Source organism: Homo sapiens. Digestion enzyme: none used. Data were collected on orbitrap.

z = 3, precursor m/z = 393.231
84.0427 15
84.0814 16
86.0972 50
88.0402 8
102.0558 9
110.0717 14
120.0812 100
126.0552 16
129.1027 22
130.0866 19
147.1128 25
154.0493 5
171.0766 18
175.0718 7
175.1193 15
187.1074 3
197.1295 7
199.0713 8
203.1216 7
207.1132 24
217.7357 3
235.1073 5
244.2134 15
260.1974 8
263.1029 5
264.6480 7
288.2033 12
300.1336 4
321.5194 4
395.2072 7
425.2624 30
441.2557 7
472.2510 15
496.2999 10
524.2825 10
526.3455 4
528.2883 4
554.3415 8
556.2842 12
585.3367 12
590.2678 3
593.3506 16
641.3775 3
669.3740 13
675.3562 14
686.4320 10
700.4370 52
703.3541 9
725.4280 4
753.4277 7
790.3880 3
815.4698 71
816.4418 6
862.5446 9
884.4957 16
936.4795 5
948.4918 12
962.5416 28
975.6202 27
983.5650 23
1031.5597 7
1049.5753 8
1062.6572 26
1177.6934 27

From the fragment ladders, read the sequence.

The precursor appears at m/z 393.231 with charge 3+; its neutral mass is 1176.671 Da.

y ladder, read from the C-terminal end, beginning with water plus a proton (19.018):
y1 175.1193: +156.1015 = R
y2 288.2033: +113.0840 = L/I
y3 425.2624: +137.0591 = H
y4 496.2999: +71.0375 = A
y5 593.3506: +97.0507 = P
y7 862.5446: +269.1940 = a gap, perhaps L/I + R
y8 975.6202: +113.0756 = L/I
y9 1062.6572: +87.0370 = S
Going from the last y ion to the whole peptide (MH+): 115.02 = D

b series, N-terminal end first, starting from the mass of a proton (1.007):
b ion 472.2510: +471.2437 = a gap that this step does not resolve
b ion 585.3367: +113.0857 = L/I
b ion 753.4277: +168.0910 = a gap, perhaps A + P
Interval from the last b ion to the full peptide (MH+ less H2O): 406.24 = a gap that this step does not resolve

The complement of y 862.5446 lies 156.11 from b 472.2510: R

The spectrum matches DSIRLPAHLR, whose calculated mass is 1176.673 Da. The ladders do not distinguish L from I.

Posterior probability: 99%
Fragment annotation:
  175.1193 y1+ +R
  288.2033 y2+ +L
  425.2624 y3+ +H
  496.2999 y4+ +A
  593.3506 y5+ +P
  862.5446 y7+ +RL
  975.6202 y8+ +I
  1062.6572 y9+ +S
  472.2510 b4+
  585.3367 b5+ +L
  753.4277 b7+ +PA
  88.0402 a1+
  175.0718 a2+
  725.4280 a7+
  86.0972 imm(L/I)
  110.0717 imm(H)